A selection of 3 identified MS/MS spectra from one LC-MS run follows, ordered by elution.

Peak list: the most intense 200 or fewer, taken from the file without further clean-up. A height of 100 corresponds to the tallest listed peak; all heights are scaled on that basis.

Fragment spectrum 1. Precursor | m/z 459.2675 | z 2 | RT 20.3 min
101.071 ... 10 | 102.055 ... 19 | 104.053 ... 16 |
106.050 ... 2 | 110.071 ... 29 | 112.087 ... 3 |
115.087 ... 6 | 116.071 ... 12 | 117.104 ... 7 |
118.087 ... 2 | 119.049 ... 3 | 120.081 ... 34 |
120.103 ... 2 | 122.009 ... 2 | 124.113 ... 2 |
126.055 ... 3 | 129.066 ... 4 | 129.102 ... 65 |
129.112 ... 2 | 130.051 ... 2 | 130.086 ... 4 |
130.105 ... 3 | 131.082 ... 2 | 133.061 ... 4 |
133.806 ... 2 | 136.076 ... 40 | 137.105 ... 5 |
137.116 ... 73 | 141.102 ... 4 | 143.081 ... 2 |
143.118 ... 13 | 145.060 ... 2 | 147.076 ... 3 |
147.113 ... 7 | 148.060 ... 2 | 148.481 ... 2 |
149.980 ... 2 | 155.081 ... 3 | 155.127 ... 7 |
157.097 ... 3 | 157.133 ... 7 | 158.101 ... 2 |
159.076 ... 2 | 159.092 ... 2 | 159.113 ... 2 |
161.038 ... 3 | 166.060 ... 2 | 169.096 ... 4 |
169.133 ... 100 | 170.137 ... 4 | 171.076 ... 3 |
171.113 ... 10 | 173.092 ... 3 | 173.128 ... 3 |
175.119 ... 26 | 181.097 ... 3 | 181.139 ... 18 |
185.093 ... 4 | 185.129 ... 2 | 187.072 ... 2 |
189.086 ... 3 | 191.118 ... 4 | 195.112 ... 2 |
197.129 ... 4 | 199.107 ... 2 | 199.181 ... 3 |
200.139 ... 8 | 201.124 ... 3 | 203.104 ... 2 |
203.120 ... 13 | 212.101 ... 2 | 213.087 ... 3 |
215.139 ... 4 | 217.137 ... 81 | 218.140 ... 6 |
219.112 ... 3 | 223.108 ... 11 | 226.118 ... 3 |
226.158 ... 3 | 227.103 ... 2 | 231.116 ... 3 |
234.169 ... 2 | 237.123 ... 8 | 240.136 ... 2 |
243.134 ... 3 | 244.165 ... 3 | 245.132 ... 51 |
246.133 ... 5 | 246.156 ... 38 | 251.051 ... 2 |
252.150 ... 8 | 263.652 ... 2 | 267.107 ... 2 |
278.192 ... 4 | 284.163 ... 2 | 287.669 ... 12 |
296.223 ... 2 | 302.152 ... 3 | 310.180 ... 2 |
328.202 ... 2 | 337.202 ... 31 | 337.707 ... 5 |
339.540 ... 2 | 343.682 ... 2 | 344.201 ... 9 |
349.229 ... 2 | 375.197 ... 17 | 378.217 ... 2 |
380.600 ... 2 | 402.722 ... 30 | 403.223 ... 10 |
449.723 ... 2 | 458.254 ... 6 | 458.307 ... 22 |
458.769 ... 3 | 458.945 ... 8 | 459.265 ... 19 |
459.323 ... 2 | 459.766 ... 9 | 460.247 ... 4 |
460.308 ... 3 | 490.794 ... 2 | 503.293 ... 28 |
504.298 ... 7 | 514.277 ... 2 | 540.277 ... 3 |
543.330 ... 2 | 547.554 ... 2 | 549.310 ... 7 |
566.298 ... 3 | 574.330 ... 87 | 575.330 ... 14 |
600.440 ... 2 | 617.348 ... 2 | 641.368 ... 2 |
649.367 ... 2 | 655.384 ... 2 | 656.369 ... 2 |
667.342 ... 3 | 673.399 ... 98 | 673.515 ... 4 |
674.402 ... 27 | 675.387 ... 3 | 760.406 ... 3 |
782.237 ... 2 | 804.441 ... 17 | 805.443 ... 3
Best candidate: LMVAKEAR (near certain)
Modifications: none; Order not fixed by the main ion series: none
Assigned peaks: 102.055: E immonium, 104.053: M immonium, 112.087: R-NH3 immonium, 129.112: R immonium, 143.118: int VA-CO, 171.113: int VA, 175.119: y1, 200.139: int AK, 203.120: int MV-CO, 217.137: a2, 218.140: a2 13C, 231.116: int MV, 245.132: b2, 246.133: b2 13C, 246.156: y2, 252.150: y4++, 263.652: b5-NH3++, 287.669: y5++, 302.152: int MVA, 328.202: y6-H2O++, 337.202: y6++, 344.201: b3, 375.197: y3, 402.722: y7++, 403.223: y7++ 13C, 459.265: precursor++, 459.766: precursor++ 13C, 503.293: y4, 504.298: y4 13C, 543.330: b5, 574.330: y5, 575.330: y5 13C, 655.384: y6-H2O, 656.369: y6-NH3, 673.399: y6, 674.402: y6 13C, 804.441: y7, 805.443: y7 13C

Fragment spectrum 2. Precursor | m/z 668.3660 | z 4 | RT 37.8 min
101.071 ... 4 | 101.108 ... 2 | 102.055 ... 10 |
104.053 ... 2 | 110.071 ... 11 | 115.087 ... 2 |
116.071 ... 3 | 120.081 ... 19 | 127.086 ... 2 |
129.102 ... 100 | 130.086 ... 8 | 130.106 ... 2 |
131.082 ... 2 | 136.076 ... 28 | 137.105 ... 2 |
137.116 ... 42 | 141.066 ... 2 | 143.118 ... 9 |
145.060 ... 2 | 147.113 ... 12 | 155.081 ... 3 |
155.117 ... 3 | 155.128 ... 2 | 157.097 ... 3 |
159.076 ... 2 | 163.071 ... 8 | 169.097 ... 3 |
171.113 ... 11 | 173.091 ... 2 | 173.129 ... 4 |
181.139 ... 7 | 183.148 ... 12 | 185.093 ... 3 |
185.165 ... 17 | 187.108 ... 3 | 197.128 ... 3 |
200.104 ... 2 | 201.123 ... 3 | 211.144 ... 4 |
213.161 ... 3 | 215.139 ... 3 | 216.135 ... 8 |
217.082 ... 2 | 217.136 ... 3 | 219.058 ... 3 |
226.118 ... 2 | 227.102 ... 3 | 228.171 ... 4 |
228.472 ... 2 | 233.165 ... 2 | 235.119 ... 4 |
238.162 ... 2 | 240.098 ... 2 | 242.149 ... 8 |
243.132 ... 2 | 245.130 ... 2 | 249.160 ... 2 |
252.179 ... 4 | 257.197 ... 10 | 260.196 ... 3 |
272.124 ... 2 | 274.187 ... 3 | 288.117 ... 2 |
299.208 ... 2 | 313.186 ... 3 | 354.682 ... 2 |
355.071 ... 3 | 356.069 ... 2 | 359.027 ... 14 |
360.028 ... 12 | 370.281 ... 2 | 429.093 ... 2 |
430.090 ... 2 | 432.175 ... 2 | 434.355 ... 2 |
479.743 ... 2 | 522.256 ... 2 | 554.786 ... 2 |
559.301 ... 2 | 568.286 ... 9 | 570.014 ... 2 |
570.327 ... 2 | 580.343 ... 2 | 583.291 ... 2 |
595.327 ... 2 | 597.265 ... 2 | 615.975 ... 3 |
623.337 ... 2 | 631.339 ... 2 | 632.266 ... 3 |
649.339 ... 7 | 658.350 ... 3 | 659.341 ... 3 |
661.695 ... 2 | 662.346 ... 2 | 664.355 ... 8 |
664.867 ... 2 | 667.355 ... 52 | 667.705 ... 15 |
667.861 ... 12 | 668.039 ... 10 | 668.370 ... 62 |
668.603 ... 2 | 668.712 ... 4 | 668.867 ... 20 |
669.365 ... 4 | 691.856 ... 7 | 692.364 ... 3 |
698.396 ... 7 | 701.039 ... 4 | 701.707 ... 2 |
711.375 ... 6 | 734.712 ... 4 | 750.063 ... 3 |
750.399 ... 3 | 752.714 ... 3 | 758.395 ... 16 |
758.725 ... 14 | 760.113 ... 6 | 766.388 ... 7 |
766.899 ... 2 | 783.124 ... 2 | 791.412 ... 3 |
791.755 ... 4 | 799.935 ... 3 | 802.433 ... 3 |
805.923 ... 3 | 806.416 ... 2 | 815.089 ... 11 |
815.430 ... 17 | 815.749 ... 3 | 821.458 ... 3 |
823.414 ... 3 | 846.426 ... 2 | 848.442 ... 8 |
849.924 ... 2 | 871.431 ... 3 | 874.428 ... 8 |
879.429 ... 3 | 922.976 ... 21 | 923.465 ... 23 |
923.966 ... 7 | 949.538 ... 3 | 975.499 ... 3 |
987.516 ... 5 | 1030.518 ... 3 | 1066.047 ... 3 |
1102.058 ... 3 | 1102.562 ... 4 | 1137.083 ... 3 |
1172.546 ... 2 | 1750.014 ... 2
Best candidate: KVAVAAASKPHVEIRQDGDQFYIK (near certain)
Modifications: none; Order not fixed by the main ion series: K1-V2, S8-K9, I14-D19
Assigned peaks: 101.071: Q immonium, 101.108: a1, 102.055: E immonium, 110.071: H immonium, 120.081: F immonium, 129.102: y1-H2O, 130.086: y1-NH3, 130.106: y1-H2O 13C, 136.076: Y immonium, 147.113: y1, 211.144: b2-NH3, 228.171: b2, 242.149: int AVA, 260.196: y2, 299.208: b3, 313.186: int SKP, 570.327: y4, 580.343: b12++, 583.291: y14+++, 658.350: b19+++, 691.856: y11++, 698.396: y5, 701.039: b20+++, 734.712: y19+++, 750.063: b21+++, 750.399: b21+++ 13C, 758.395: y20+++, 758.725: y20+++ 13C, 791.412: y21+++, 805.923: y13++, 815.089: y22+++, 815.430: y22+++ 13C, 874.428: y14++, 922.976: y15++, 1030.518: y17++, 1066.047: y18++, 1137.083: y20++

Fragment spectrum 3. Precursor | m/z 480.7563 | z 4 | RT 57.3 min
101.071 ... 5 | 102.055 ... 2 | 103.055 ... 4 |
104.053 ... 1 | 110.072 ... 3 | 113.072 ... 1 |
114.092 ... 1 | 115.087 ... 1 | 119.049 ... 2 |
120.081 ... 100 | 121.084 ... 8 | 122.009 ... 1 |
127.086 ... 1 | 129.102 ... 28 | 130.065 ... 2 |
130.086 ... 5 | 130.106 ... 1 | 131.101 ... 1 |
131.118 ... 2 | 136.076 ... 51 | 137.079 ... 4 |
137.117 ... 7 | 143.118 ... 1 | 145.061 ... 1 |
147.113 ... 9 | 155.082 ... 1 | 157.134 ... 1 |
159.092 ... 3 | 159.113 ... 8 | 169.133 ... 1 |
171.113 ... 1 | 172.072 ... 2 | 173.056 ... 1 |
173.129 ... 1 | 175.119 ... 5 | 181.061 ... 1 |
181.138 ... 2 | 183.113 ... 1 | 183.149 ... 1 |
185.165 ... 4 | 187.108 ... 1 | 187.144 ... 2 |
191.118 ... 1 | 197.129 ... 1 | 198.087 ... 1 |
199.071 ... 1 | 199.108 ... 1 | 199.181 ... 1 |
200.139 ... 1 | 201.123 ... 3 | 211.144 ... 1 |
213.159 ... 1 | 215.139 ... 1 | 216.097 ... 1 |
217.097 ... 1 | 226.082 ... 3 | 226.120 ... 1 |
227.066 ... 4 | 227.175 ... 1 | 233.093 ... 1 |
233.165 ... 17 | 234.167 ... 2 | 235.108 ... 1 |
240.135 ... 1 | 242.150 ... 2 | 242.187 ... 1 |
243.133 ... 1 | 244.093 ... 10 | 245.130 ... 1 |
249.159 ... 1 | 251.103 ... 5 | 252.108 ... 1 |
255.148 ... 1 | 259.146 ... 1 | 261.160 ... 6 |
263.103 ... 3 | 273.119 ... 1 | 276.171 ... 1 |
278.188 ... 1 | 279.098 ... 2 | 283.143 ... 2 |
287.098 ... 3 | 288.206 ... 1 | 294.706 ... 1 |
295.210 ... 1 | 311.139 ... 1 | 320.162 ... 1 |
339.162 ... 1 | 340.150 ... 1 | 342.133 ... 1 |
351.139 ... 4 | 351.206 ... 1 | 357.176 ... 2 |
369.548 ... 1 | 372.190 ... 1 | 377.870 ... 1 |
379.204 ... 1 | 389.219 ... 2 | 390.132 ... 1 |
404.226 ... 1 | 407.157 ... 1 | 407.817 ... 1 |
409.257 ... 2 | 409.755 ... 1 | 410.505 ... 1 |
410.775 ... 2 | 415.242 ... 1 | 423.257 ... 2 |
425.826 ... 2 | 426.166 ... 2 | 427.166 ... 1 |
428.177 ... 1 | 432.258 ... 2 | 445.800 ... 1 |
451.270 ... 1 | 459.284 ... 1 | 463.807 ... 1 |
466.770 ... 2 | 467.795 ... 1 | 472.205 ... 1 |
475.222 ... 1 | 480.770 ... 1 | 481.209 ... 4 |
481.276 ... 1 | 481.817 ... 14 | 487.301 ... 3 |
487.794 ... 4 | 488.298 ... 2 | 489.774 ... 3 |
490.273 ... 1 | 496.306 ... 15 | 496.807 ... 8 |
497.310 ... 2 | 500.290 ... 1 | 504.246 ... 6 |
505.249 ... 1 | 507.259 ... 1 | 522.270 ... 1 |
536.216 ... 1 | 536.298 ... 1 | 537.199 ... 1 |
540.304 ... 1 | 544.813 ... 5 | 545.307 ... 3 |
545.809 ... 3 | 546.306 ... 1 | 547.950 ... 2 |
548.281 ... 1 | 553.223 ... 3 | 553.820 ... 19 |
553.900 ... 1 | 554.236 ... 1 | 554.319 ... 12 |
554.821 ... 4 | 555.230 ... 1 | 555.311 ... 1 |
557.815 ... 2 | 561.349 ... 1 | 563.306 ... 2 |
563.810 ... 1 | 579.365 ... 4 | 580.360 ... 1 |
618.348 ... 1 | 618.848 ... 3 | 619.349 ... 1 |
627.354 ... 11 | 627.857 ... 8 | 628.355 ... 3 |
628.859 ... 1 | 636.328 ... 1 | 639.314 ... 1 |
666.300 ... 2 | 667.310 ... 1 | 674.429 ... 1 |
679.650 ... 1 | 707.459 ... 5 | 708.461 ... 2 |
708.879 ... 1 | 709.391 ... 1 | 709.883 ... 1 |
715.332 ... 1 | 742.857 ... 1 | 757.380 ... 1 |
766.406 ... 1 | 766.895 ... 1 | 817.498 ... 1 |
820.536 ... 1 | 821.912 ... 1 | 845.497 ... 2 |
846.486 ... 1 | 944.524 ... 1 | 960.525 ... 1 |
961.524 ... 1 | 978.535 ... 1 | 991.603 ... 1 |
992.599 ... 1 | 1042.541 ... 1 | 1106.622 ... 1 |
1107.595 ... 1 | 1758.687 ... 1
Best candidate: FLQDYFDGNLKRYLK (near certain)
Modifications: none; Order not fixed by the main ion series: F1-L2, Y13-L14
Assigned peaks: 101.071: Q immonium, 120.081: F immonium, 121.084: F immonium 13C, 129.102: y1-H2O, 130.086: y1-NH3, 130.106: y1-H2O 13C, 136.076: Y immonium, 137.079: Y immonium 13C, 145.061: int DG-CO, 147.113: y1, 172.072: int GN, 173.056: int DG, 216.097: int QD-CO, 233.165: a2, 234.167: a2 13C, 235.108: int FD-CO, 242.150: int LQ, 242.187: y2-H2O, 244.093: int QD, 251.103: int DY-CO, 252.108: int DY-CO 13C, 261.160: b2, 263.103: int FD, 279.098: int DY, 283.143: int YF-CO, 287.098: int DGN, 311.139: int YF, 357.176: int LQD, 369.548: y9+++, 372.190: b3-NH3, 389.219: b3, 407.157: int QDY, 410.775: y6++, 423.257: y3, 426.166: int DYF, 427.166: int DYF 13C, 459.284: y7-NH3++, 467.795: y7++, 487.794: y8-NH3++, 488.298: y8-NH3++ 13C, 496.306: y8++, 496.807: y8++ 13C, 497.310: y8++ 13C2, 504.246: b4, 505.249: b4 13C, 544.813: y9-H2O++, 545.307: y9-NH3++, 545.809: y9-NH3++ 13C, 546.306: y9-NH3++ 13C2, 553.820: y9++, 554.319: y9++ 13C, 554.821: y9++ 13C2, 561.349: y4-H2O, 579.365: y4, 618.348: y10-H2O++, 627.354: y10++, 627.857: y10++ 13C, 628.355: y10++ 13C2, 628.859: y10++ 13C3, 707.459: y5, 708.461: y5 13C, 708.879: y11++, 766.406: y12++, 820.536: y6, 821.912: b13-H2O++, 991.603: y8, 992.599: y8 13C, 1106.622: y9

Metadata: Sample from Homo sapiens. Conditions of this sample: strain: MCF-7; material: cell lysate; method: SILAC, Q Exactive; silac pair: MCF-7 vs MCF-7 control. Enzymatic digestion was performed using trypsin. Acquired with HCD fragmentation.